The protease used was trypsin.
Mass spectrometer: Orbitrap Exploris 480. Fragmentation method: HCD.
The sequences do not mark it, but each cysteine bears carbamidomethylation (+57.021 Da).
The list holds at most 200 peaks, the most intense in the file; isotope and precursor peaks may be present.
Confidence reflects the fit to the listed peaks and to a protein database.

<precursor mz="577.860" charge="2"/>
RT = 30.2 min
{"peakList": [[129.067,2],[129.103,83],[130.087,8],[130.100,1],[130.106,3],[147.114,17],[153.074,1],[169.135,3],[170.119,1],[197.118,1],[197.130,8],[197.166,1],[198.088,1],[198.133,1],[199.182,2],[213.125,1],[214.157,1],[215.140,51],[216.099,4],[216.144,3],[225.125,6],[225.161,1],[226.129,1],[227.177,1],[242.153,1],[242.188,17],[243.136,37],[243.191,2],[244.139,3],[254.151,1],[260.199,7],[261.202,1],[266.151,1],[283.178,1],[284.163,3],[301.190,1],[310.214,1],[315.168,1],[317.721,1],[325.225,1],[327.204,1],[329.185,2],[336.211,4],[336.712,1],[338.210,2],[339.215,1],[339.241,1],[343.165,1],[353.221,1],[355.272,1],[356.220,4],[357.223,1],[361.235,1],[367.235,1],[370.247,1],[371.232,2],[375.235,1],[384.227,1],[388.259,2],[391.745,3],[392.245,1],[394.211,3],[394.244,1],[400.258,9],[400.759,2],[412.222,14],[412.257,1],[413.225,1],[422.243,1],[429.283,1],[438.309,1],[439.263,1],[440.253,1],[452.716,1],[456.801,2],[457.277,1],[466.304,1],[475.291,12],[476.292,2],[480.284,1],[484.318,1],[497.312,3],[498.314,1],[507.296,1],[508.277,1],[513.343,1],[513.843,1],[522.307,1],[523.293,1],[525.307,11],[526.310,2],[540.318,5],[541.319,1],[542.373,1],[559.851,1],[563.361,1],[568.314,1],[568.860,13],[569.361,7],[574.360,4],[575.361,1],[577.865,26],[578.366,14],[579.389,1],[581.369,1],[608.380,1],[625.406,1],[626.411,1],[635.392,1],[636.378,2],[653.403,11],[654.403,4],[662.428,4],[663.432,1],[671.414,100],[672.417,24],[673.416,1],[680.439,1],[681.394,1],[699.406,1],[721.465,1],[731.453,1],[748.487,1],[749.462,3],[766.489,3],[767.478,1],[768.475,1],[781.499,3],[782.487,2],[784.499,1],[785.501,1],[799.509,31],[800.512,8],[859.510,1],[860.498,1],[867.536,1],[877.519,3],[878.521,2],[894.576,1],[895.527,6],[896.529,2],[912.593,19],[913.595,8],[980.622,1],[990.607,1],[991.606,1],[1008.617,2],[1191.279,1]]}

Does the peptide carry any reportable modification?
The answer is no.

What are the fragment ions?
m/z 129.103: y1-H2O
m/z 130.087: y1-NH3
m/z 130.106: y1-H2O+i
m/z 147.114: y1
m/z 169.135: int(PV-CO)
m/z 197.130: int(PV)
m/z 198.088: int(SQ-H2O)
m/z 198.133: int(PV)+i
m/z 199.182: int(II-CO)
m/z 214.157: int(QI-CO)
m/z 215.140: a2
m/z 216.099: int(SQ)
m/z 216.144: a2+i
m/z 225.125: b2-H2O
m/z 226.129: b2-H2O+i
m/z 227.177: int(II)
m/z 242.153: int(QI)
m/z 242.188: y2-H2O
m/z 243.136: b2
m/z 243.191: y2-H2O+i
m/z 244.139: b2+i
m/z 260.199: y2
m/z 261.202: y2+i
m/z 266.151: int(PVS-H2O)
m/z 284.163: int(PVS)
m/z 315.168: int(VSQ)
m/z 325.225: int(KPV)
m/z 327.204: y6-H2O²⁺
m/z 329.185: int(SQI)
m/z 336.211: y6²⁺
m/z 336.712: y6²⁺+i
m/z 338.210: b3-H2O
m/z 339.215: b3-H2O+i
m/z 339.241: int(IKP)
m/z 355.272: int(IIK)
m/z 356.220: b3
m/z 357.223: b3+i
m/z 370.247: y3-H2O
m/z 371.232: y3-NH3
m/z 375.235: b7-H2O²⁺
m/z 388.259: y3
m/z 391.745: y7-NH3²⁺
m/z 392.245: y7-NH3²⁺+i
m/z 400.258: y7²⁺
m/z 400.759: y7²⁺+i
m/z 412.222: int(PVSQ)
m/z 412.257: int(KPVS)
m/z 413.225: int(PVSQ)+i
m/z 438.309: int(IKPV)
m/z 439.263: b8-H2O²⁺
m/z 456.801: y8²⁺
m/z 457.277: y4-H2O
m/z 466.304: b4-H2O
m/z 475.291: y4
m/z 476.292: y4+i
m/z 484.318: b4
m/z 513.343: y9²⁺
m/z 513.843: y9²⁺+i
m/z 525.307: int(PVSQI)
m/z 526.310: int(PVSQI)+i
m/z 563.361: b5-H2O
m/z 568.860: precursor-H2O²⁺
m/z 569.361: precursor-H2O²⁺+i
m/z 574.360: y5
m/z 575.361: y5+i
m/z 577.865: precursor²⁺
m/z 578.366: precursor²⁺+i
m/z 581.369: b5
m/z 653.403: y6-H2O
m/z 654.403: y6-H2O+i
m/z 662.428: b6-H2O
m/z 663.432: b6-H2O+i
m/z 671.414: y6
m/z 672.417: y6+i
m/z 673.416: y6+2i
m/z 680.439: b6
m/z 749.462: b7-H2O
m/z 767.478: b7
m/z 768.475: b7+i
m/z 781.499: y7-H2O
m/z 782.487: y7-NH3
m/z 799.509: y7
m/z 800.512: y7+i
m/z 867.536: a8
m/z 877.519: b8-H2O
m/z 878.521: b8-H2O+i
m/z 894.576: y8-H2O
m/z 895.527: b8
m/z 896.529: b8+i
m/z 912.593: y8
m/z 913.595: y8+i
m/z 980.622: a9
m/z 990.607: b9-H2O
m/z 991.606: b9-H2O+i
m/z 1008.617: b9

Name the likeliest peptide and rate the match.
EIIKPVSQIK
P(correct): 99%

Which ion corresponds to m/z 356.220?
What appears at m/z 356.220 is b3, namely the first 3 residues (EII), charge 1+.

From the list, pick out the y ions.
y1, y2, y3, y4, y5, y6, y7, y8 and y9.